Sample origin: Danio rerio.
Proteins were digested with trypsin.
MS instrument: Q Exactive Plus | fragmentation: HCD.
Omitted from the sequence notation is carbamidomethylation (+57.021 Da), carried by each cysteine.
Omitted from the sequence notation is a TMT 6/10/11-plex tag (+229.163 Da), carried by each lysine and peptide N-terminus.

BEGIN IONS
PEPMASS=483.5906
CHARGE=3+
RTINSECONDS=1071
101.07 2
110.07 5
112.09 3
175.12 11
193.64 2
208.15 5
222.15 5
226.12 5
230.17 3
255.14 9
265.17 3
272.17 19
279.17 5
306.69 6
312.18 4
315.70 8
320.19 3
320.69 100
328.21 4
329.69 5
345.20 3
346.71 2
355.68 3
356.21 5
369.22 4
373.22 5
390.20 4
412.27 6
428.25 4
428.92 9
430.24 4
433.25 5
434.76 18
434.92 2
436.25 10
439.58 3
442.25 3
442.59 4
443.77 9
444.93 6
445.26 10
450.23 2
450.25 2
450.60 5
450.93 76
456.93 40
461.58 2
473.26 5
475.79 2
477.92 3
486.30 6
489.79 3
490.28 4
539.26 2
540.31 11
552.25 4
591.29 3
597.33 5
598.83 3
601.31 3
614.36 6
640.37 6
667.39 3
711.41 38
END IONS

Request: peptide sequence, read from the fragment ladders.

Converting the precursor at m/z 483.5906 (3+) to neutral mass gives 1447.750 Da.

y series, reading in from the C-terminus, initial value water plus a proton (19.018):
y1 175.12: +156.10 = R
y2 272.17: +97.05 = P
y3 373.22: +101.05 = T
y4 486.30: +113.08 = L/I
y5 614.36: +128.06 = Q
y6 711.41: +97.05 = P
From: last y ion; to: whole peptide (MH+); difference: 737.35 = a stretch of undetermined residues

Sequence with mass gaps: [737.35]PQLTPR. L = Leu or Ile.

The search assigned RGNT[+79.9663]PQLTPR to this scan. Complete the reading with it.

[+229.1629]-RGNT[+79.9663] accounts for the 737.35 gap (calc. 737.342).
Whole peptide: calculated 1447.750 Da, measured 1447.750.

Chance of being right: 99%
Peak annotations: 101.07 = immonium Q; 112.09 = immonium R-NH3; 175.12 = y1; 193.64 = b1 2+; 222.15 = b2 2+; 226.12 = internal-PQ; 230.17 = cleaved tag; 255.14 = y2-NH3; 272.17 = y2; 279.17 = b3 2+; 320.69 = b4-H3PO4 2+; 356.21 = y6 2+; 369.22 = b5-H3PO4 2+; 373.22 = y3; 433.25 = b6-H3PO4 2+; 450.93 = p-H3PO4 3+; 477.92 = p-NH3 3+; 486.30 = y4; 489.79 = b7-H3PO4 2+; 540.31 = b3-NH3; 597.33 = y5-NH3; 614.36 = y5; 640.37 = b4-H3PO4; 711.41 = y6